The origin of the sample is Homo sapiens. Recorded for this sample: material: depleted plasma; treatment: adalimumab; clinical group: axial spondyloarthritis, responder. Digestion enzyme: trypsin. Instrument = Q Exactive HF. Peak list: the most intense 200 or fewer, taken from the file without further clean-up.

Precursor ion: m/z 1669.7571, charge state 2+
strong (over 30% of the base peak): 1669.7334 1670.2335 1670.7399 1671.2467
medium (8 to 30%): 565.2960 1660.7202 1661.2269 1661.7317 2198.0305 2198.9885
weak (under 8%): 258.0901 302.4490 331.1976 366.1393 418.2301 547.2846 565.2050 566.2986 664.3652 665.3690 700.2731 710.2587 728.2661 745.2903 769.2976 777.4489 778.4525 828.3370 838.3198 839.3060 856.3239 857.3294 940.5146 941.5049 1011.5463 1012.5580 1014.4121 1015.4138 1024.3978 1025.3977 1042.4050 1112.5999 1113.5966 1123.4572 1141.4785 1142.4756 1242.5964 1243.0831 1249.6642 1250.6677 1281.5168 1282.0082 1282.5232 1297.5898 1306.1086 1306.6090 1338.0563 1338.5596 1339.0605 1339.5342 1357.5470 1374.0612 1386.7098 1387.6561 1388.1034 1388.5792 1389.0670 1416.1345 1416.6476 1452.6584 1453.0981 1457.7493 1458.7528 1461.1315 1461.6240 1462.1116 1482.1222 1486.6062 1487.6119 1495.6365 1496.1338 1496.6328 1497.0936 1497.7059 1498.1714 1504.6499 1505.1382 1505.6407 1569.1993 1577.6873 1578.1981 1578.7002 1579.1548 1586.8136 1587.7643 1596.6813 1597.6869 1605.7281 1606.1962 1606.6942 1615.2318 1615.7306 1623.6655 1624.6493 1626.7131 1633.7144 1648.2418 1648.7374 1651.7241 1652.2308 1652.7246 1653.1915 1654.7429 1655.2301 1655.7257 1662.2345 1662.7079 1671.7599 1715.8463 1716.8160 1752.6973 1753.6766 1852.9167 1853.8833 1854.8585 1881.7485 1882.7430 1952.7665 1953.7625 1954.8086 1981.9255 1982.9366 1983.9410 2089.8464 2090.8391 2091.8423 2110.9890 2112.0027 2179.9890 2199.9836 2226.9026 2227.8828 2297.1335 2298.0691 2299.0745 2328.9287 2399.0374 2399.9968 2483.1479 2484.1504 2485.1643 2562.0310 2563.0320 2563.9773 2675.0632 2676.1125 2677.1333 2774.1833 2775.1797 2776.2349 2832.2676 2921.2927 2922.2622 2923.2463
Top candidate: SPC(+57.02)YGYQWVSEEHEEAHHTAYLVFSPSK
Estimated probability: 90%
Other candidates: n/a
PTMs: carbamidomethylation on C3; Elemental formula: C151H208N38O47S; Mass error: +6.6 ppm; Cleavages seen: 25 of 27; Protein's organism: Homo sapiens; Stretches of unproven order: S1-P2, P26-S27
Peak assignments: 1670.2335 [precursor 2+ isotope], 1670.7399 [precursor 2+ 2nd isotope], 1669.7334 [precursor 2+], 1671.2467 [precursor 2+ 3rd isotope], 1661.2269 [precursor-NH3 2+], 1661.7317 [precursor-NH3 2+ isotope], 2198.0305 [y19], 565.2960 [y5], 1660.7202 [precursor-H2O 2+], 664.3652 [y6], 1496.1338 [b25-NH3 2+], 1249.6642 [y11], 418.2301 [y4], 1662.2345 [precursor-NH3 2+ 2nd isotope], 1141.4785 [b9], 1578.1981 [y26 2+ isotope], 331.1976 [y3], 1852.9167 [y16], 940.5146 [y8], 1457.7493 [y13], 1112.5999 [y10], 2775.1797 [b23 isotope], 777.4489 [y7], 1578.7002 [y26 2+ 2nd isotope], 1042.4050 [b8], 2484.1504 [y21 isotope], 1386.7098 [y12], 1461.6240 [b24 2+ isotope], 1496.6328 [b25-NH3 2+ isotope], 856.3239 [b7], 2089.8464 [b17], 2483.1479 [y21], 1882.7430 [b15 isotope], 1577.6873 [y26 2+], 1011.5463 [y9], 1981.9255 [y17], 1461.1315 [b24 2+], 1458.7528 [y13 isotope], 1250.6677 [y11 isotope], 2774.1833 [b23], 1752.6973 [b14], 1715.8463 [y15], 1881.7485 [b15], 1495.6365 [b25-H2O 2+], 1586.8136 [y14], 1387.6561 [y23 2+], 2090.8391 [b17 isotope], 1982.9366 [y17 isotope], 1142.4756 [b9 isotope], 1952.7665 [b16], 2226.9026 [b18], 1486.6062 [b12], 1504.6499 [b25 2+], 2563.0320 [b21 isotope], 2562.0310 [b21], 778.4525 [y7 isotope], 1487.6119 [b12 isotope], 1339.0605 [b22 2+ 2nd isotope], 1338.5596 [b22 2+ isotope], 1953.7625 [b16 isotope], 2485.1643 [y21 2nd isotope], 1281.5168 [b21 2+], 728.2661 [b6], 1282.0082 [b21 2+ isotope], 2112.0027 [y18 isotope], 700.2731 [a6], 566.2986 [y5 isotope], 1338.0563 [b22 2+], 1012.5580 [y9 isotope], 1623.6655 [b13], 1113.5966 [y10 isotope], 2921.2927 [b24], 565.2050 [b5], 665.3690 [y6 isotope], 1416.1345 [y24 2+], 1596.6813 [b27 2+], 2179.9890 [y19-H2O], 1306.6090 [y22 2+ isotope], 1339.5342 [b11-H2O], 1024.3978 [b8-H2O], 2110.9890 [y18], 1297.5898 [y22-NH3 2+], 1357.5470 [b11], 2091.8423 [b17 2nd isotope], 1497.7059 [y25 2+], 547.2846 [y5-H2O], 1983.9410 [y17 2nd isotope], 839.3060 [b7-NH3], 1014.4121 [a8], 1416.6476 [y24 2+ isotope], 1015.4138 [a8 isotope], 769.2976 [internal PC(+57.02)YGYQ], 857.3294 [b7 isotope], 1306.1086 [y22 2+], 1025.3977 [b8-H2O isotope], 1569.1993 [y26-NH3 2+], 828.3370 [a7], 838.3198 [b7-H2O], 1123.4572 [b9-H2O], 710.2587 [b6-H2O], 258.0901 [internal PC(+57.02)]